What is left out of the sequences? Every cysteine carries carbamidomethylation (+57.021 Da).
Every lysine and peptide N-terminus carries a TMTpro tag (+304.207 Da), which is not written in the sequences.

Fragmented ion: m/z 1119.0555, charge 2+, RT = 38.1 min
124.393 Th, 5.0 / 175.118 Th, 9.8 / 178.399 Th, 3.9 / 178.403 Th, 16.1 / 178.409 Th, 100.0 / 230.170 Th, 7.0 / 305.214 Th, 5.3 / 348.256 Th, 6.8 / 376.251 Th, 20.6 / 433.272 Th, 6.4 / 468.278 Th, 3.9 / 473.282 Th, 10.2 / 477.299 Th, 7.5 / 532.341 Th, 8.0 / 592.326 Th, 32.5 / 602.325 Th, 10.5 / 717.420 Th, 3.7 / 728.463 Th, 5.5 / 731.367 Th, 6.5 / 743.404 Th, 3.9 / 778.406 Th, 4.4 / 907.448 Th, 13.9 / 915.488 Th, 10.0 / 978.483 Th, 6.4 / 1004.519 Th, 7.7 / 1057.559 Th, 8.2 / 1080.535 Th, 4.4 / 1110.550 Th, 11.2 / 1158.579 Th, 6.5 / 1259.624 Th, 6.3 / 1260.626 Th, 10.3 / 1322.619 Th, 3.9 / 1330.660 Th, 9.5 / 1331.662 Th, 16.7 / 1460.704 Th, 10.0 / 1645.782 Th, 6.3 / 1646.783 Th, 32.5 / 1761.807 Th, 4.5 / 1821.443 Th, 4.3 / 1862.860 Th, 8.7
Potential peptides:
- ATDWEATNEAIEEQVAR (0.99)
Modified residues: only the fixed ones | Monoisotopic mass: 2236.0932 Da | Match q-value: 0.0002 | Residues whose order the peaks leave open: N8-E9, A10-I11, Q14-A16
Annotation: [(175.118, "y1+"), (473.282, "y4+"), (602.325, "y5+"), (731.367, "y6+"), (915.488, "y8+"), (1158.579, "y10+"), (1259.624, "y11+"), (1330.660, "y12+"), (1645.782, "y14+"), (376.251, "b1+"), (477.299, "b2+"), (592.326, "b3+"), (778.406, "b4+"), (907.448, "b5+"), (978.483, "b6+"), (1322.619, "b9+"), (348.256, "a1+"), (1110.550, "precursor-NH3++"), (305.214, "intact tag")]

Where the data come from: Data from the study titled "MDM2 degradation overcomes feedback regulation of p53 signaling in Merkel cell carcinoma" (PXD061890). The sample derives from Homo sapiens. The proteins underwent trypsin digestion. Mass spectrometer Orbitrap Fusion Lumos, fragmentation HCD.